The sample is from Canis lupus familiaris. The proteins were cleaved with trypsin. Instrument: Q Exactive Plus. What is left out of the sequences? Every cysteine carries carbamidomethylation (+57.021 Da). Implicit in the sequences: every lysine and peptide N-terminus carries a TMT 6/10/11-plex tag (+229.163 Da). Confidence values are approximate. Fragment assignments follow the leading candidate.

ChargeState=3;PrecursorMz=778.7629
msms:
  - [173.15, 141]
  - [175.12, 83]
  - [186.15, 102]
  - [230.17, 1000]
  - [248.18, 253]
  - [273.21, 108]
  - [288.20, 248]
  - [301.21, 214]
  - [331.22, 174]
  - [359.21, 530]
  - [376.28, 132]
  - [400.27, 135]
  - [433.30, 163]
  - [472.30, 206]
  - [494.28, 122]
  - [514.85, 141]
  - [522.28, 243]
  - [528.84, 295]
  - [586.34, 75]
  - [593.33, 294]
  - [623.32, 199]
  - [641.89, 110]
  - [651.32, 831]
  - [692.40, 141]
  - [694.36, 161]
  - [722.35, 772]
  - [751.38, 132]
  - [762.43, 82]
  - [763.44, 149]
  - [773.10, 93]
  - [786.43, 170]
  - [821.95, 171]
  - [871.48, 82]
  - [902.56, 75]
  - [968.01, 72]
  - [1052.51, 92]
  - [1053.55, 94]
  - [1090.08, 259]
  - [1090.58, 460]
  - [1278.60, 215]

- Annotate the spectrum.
  376.28 y1 +K, 433.30 y2 +G, 593.33 y3 +C, 692.40 y4 +V, 763.44 y5 +A, 1052.51 y7 +CE, 1278.60 y9 +PE, 968.01 y13++, 301.21 b1 +A, 400.27 b2 +V, 586.34 b4 +GE, 472.30 b5++ +K, 528.84 b6++ +L, 641.89 b8++ +PE, 786.43 b10++ +CE, 821.95 b11++ +A, 871.48 b12++ +V, 273.21 a1, 230.17 cleaved tag

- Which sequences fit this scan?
  AVGEKLPECEAVCGK
Posterior probability: 0.99

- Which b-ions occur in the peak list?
  b1, b2, b4, b5, b6, b8, b10, b11 and b12.

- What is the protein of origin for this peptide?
  Haptoglobin (HP, P19006), residues 60 to 74 (not unique: other genes encoding it, 2).

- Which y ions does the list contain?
  y1, y2, y3, y4, y5, y7, y9 and y13.